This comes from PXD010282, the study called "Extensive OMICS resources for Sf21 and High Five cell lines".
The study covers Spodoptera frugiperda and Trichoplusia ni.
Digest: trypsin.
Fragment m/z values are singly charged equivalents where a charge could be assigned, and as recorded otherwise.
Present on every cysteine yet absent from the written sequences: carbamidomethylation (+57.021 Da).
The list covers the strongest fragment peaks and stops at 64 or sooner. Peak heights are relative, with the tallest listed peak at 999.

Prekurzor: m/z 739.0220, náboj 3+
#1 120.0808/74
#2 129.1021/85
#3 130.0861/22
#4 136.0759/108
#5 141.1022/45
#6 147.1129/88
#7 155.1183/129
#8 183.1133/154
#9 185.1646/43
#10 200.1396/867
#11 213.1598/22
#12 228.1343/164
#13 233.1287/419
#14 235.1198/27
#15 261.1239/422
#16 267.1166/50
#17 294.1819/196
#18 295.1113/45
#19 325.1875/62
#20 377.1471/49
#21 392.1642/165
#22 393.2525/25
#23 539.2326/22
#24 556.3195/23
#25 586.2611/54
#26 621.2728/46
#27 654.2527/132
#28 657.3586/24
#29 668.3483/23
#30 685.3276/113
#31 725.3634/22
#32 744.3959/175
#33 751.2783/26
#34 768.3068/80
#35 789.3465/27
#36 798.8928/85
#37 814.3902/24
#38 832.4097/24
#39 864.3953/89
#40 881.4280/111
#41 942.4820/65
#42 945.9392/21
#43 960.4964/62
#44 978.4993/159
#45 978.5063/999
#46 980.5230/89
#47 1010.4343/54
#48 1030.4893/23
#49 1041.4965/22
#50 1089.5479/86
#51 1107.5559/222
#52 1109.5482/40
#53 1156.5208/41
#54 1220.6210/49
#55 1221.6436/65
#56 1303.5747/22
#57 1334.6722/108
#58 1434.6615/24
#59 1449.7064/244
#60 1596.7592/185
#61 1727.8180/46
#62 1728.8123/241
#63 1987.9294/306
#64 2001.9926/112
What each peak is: {"y1 +K": 147.1129, "y2 +F": 294.1819, "y3 +V": 393.2525, "y4 +Y": 556.3195, "y5 +T": 657.3586, "y6 +S": 744.3959, "y8 +PH": 978.5063, "y9 +E": 1107.5559, "y10 +L": 1220.6210, "y11 +N": 1334.6722, "y12 +D": 1449.7064, "y12++": 725.3634, "y13 +F": 1596.7592, "y13++": 798.8928, "y14 +M": 1727.8180, "y14++": 864.3953, "y15++ +Y": 945.9392, "y16 +P": 1987.9294, "b2 +NL": 228.1343, "b3 +P": 325.1875, "y1-H2O": 129.1021, "y1-NH3": 130.0861, "y8-H2O": 960.4964, "y9-H2O": 1089.5479, "a2": 200.1396, "int PY-CO": 233.1287, "int PH": 235.1198, "int PY": 261.1239, "int YM-CO": 267.1166, "int YM": 295.1113, "int FDN": 377.1471, "int PYM": 392.1642, "int PYMF": 539.2326, "int PHSTY": 586.2611, "int PHSTYV": 685.3276, "int PYMFDN": 768.3068, "imm. F": 120.0808, "imm. Y": 136.0759}
Likeliest peptide: NLPYMFDNLEPHSTYVFK, 99%
PTMs: none | Calculated mass: 2214.0456 Da | Explained intensity: 77% | Bonds covered: 15 of 17 | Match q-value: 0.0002 | Organism: Trichoplusia ni | Precursor neutral mass: 2214.044 Da | Order not shown by the fragments: N1-L2, P11-H12